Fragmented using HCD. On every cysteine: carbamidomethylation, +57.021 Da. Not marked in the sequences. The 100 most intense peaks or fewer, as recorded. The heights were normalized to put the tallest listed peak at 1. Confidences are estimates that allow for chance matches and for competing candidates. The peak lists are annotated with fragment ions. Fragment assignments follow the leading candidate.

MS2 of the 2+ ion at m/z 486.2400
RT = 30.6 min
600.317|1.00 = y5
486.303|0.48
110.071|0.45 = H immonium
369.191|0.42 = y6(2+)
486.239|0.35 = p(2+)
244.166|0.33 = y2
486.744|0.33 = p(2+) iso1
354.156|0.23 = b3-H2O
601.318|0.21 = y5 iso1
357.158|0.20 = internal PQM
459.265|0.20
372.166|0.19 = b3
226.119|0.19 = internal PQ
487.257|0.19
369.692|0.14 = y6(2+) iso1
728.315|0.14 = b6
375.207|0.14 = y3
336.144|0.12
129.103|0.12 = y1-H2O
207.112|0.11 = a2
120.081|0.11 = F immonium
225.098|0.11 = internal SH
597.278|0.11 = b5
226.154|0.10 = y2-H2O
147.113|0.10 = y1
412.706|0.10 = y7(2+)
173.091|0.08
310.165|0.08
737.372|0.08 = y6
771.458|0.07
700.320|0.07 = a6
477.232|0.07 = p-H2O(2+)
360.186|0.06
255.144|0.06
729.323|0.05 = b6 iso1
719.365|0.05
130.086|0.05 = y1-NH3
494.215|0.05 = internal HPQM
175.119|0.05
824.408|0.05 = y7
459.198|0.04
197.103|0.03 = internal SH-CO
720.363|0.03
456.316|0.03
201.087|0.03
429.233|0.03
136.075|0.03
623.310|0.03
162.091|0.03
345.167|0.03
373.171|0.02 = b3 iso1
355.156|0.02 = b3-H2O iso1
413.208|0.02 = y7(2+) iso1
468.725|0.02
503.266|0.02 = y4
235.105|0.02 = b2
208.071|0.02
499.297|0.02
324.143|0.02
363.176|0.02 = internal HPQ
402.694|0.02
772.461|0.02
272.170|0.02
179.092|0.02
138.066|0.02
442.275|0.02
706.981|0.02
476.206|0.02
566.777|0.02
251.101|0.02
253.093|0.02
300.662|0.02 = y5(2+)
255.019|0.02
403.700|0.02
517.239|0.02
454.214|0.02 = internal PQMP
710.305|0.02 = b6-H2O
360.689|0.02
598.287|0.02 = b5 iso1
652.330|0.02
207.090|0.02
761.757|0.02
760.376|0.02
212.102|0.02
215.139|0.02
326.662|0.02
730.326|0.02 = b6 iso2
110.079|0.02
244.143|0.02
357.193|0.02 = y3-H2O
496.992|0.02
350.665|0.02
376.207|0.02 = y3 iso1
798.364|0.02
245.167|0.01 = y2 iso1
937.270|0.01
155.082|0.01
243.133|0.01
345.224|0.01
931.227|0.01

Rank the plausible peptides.
FSHPQMPK
Estimated confidence: 99%

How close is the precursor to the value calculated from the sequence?
The computed m/z is 486.2420; the error is therefore -4.1 ppm.

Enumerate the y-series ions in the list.
y1, y2, y3, y4, y5, y6 and y7.